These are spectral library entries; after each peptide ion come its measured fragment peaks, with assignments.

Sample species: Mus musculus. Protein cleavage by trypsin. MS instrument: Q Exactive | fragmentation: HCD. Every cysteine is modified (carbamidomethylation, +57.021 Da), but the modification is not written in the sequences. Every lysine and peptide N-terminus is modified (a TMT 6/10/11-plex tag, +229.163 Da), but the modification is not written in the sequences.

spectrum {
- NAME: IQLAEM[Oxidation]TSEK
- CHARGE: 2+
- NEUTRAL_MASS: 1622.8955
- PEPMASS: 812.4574
'230.171' '1.00' cleaved tag
'376.276' '0.42' y1
'780.958' '0.38' parent-CH4SO++ iso1
'780.458' '0.36' parent-CH4SO++
'471.314' '0.28' b2
'343.255' '0.25' b1
'315.260' '0.23' a1
'584.397' '0.11' b3
'784.478' '0.11' b5
'655.436' '0.10' b4
'592.352' '0.10' y3
'175.119' '0.09'
'976.511' '0.09' y7-CH4SO
'110.072' '0.08'
'188.160' '0.08'
'1402.789' '0.08'
'730.432' '0.06'
'518.351' '0.06'
'905.478' '0.06' y6-CH4SO
'776.435' '0.06' y5-CH4SO
'186.153' '0.06'
'693.398' '0.05' y4
'445.297' '0.05'
'176.160' '0.05'
'175.157' '0.05'
'173.150' '0.05'
'556.403' '0.04' a3
'443.318' '0.04' a2
'1217.661' '0.04' y9-CH4SO
'447.312' '0.04'
'505.319' '0.04' y2
'608.373' '0.02'
'620.398' '0.02'
'230.182' '0.02'
'771.949' '0.02'
'923.508' '0.02'
'304.163' '0.02'
'867.513' '0.02' b6-CH4SO
'313.244' '0.02'
'658.363' '0.02'
'655.007' '0.02'
'523.346' '0.02'
'330.234' '0.02'
'158.093' '0.02'
'358.228' '0.02'
'688.419' '0.02'
'487.273' '0.02'
'487.308' '0.02' y2-H2O
'1401.773' '0.02'
'753.383' '0.02'
'1331.755' '0.02'
'287.193' '0.02'
'1330.738' '0.02'
'157.098' '0.02'
'1386.771' '0.02'
'875.407' '0.02'
'903.443' '0.02'
'120.081' '0.02'
'621.324' '0.02'
'1090.604' '0.02'
'968.560' '0.02' b7-CH4SO
'301.208' '0.02'
'1202.646' '0.02'
'748.896' '0.02'
}
ID confidence: high, 99%